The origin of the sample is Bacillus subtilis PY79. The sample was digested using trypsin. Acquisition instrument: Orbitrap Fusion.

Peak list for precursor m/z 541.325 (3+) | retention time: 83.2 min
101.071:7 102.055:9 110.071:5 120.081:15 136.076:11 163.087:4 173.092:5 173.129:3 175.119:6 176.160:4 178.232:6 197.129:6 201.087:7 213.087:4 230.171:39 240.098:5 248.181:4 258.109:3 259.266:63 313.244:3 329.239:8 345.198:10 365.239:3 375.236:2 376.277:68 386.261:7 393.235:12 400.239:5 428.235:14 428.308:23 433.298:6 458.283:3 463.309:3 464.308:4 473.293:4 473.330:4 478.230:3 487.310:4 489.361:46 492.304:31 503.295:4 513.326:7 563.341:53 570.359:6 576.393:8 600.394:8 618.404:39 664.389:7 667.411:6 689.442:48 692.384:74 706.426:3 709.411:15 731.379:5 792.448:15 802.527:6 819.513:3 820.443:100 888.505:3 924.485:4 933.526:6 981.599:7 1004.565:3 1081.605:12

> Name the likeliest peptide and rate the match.
[TMT6plex]-YVAEQIAELK[TMT6plex] (99%)

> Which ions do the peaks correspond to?
101.071 imm Q; 102.055 imm E; 136.076 imm Y; 173.092 internal AE-CO; 201.087 internal AE; 230.171 tag ion; 240.098 internal EQ-H2O; 258.109 internal EQ; 365.239 a1; 376.277 y1; 393.235 b1; 464.308 a2; 489.361 y2; 492.304 b2; 563.341 b3; 600.394 y3-H2O; 618.404 y3; 664.389 a4; 689.442 y4; 692.384 b4; 792.448 a5; 802.527 y5; 820.443 b5; 933.526 b6; 1004.565 b7

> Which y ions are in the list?
y1, y2, y3, y4 and y5.

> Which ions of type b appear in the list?
b1, b2, b3, b4, b5, b6 and b7.

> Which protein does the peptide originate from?
Uncharacterized metal-dependent hydrolase YabD (yabD, P37545), residues 224 to 233.

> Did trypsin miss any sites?
None were missed.